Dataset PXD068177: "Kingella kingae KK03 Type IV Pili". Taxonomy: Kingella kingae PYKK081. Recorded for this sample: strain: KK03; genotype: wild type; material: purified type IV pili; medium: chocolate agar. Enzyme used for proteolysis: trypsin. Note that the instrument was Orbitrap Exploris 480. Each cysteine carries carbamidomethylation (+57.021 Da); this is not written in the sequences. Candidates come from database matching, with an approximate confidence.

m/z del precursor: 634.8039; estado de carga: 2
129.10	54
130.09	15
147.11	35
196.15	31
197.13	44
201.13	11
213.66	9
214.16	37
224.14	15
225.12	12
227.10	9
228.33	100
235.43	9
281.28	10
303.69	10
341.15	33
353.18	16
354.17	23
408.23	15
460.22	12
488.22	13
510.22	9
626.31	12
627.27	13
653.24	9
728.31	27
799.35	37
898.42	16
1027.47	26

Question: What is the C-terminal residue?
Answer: K, that is, lysine.

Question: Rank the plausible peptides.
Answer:
* QIEVATSDYDK, high

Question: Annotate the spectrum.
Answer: 147.11 is y1 +K | 627.27 is y5 | 728.31 is y6 +T | 799.35 is y7 +A | 898.42 is y8 +V | 1027.47 is y9 +E | 129.10 is y1-H2O | 130.09 is y1-NH3 | 224.14 is b2-H2O | 225.12 is b2-NH3 | 353.18 is b3-H2O | 354.17 is b3-NH3 | 214.16 is a2

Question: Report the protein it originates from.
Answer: Chaperonin GroEL (groEL, A0A1W1WVF9), residues 352 to 362.

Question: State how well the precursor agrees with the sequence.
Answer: Calc. m/z 634.8039, error 0.0 ppm.